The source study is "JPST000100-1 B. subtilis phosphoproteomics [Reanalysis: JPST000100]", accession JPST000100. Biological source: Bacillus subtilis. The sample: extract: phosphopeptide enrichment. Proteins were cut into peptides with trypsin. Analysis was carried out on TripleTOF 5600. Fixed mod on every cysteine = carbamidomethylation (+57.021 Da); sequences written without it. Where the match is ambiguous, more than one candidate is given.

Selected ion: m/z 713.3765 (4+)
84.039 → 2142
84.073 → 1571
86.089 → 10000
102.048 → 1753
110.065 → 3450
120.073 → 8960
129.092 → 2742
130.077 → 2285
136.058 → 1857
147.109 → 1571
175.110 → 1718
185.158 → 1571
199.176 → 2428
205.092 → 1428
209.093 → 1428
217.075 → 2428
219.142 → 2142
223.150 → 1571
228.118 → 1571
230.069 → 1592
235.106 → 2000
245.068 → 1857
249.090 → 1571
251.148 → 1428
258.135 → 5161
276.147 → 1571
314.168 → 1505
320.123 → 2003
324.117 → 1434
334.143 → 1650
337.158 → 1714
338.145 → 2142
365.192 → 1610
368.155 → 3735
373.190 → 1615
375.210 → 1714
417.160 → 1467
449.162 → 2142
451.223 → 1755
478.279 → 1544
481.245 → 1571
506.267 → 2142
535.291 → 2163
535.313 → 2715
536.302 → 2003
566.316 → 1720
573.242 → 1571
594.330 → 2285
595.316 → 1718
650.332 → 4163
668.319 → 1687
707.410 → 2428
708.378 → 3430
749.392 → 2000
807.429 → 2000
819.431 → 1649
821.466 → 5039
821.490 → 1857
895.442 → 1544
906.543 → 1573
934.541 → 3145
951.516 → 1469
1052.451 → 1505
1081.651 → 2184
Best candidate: ILTEHLNIFVGLTDEAQHAEIMVEK
Chance of being right: 90%
Modifications: none; Formula: C127H204N32O40S; Monoisotopic mass: 2849.4633 Da; Mass error: +4.8 ppm; Bonds covered: 6 of 24; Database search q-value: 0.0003; From protein: DNA-directed RNA polymerase subunit alpha (rpoA, P20429); Species: Bacillus subtilis
Assignments:
506.267: y4
819.431: y7
594.330: b5
707.410: b6
821.466: b7
934.541: b8
906.543: a8